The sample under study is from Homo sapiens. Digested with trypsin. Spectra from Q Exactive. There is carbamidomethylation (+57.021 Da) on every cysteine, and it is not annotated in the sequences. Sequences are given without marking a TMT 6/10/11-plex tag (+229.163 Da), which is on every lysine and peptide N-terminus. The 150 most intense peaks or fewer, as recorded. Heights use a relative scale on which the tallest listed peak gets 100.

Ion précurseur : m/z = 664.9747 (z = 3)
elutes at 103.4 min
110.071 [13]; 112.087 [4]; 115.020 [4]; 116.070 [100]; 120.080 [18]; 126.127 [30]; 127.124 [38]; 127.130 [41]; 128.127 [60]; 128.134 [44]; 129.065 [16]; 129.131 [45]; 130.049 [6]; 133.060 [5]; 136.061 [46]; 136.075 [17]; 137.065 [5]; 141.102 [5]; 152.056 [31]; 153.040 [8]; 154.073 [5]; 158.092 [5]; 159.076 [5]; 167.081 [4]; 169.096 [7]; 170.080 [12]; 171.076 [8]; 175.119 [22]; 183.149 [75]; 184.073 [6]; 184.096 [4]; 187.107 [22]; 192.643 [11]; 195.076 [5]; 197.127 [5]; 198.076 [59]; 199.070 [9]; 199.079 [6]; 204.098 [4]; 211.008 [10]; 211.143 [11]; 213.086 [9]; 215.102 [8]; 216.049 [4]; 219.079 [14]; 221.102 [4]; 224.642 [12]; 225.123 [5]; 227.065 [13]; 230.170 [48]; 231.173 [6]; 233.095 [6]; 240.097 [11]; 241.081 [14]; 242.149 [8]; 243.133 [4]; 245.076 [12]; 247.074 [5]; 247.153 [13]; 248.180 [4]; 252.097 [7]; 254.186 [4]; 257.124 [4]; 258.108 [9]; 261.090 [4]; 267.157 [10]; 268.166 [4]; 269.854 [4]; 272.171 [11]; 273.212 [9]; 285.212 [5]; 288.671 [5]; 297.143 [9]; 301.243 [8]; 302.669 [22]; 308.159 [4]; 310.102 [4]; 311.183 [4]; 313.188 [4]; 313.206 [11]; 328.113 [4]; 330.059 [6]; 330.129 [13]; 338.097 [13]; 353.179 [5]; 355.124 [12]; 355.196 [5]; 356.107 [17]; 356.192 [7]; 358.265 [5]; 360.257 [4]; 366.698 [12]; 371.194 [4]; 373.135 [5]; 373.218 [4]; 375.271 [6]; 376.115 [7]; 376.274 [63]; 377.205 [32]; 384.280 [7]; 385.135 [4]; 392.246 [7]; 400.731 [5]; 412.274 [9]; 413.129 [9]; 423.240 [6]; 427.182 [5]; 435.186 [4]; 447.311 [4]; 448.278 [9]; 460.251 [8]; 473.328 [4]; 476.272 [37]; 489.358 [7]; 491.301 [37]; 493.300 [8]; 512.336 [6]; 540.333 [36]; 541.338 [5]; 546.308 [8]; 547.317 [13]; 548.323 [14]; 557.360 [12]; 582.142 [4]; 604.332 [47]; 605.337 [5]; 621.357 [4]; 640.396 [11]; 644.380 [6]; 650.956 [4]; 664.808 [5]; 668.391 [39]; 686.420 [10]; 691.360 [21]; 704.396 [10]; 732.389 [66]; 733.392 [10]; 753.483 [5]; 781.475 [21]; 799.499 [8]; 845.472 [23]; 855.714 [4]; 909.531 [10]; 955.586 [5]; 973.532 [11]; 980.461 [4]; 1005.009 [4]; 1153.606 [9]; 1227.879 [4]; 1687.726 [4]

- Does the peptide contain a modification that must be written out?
  Yes. Modification(s): oxidation on M1.

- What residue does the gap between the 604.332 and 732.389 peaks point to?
  The separation is 128.057, consistent with glutamine (Q) at residue mass 128.059.

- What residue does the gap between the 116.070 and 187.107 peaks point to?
  For a gap of 71.037, the match is alanine (A), with residue mass 71.037.

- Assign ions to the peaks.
  y(1) +P 116.070, y(2) +A 187.107, b(1) +M(+15.99) 377.205, b(2) +V 476.272, b(3) +Q 604.332, b(4) +Q 732.389, b(5) +L 845.472, b(6) +Q 973.532, y(2)-H2O 169.096, b(2)-CH4SO 412.274, b(3)-CH4SO 540.333, b(4)-CH4SO 668.391, b(5)-CH4SO 781.475, b(6)-CH4SO 909.531, b(8)-CH4SO 1153.606, a(2) 448.278, a(4) 704.396, internal DVD 330.129, internal LQE-H2O 353.179, internal QED-H2O 355.124, internal VQQ 356.192, internal LQE 371.194, internal QED 373.135, internal DME 376.115, cleaved tag 230.170, reporter 126.127, reporter 127.124, reporter 127.130, reporter 128.127, reporter 128.134, reporter 129.131, cleaved tag+i 231.173, b(3)-CH4SO+i 541.338, b(3)+i 605.337, b(4)+i 733.392

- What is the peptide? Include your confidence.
  M(+15.99)VQQLQEDVDMEDAP (firm)

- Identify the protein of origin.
  Probable ribosome biogenesis protein RLP24 (RSL24D1, Q9UHA3), residues 149 to 163.

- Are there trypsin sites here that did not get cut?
  There are none.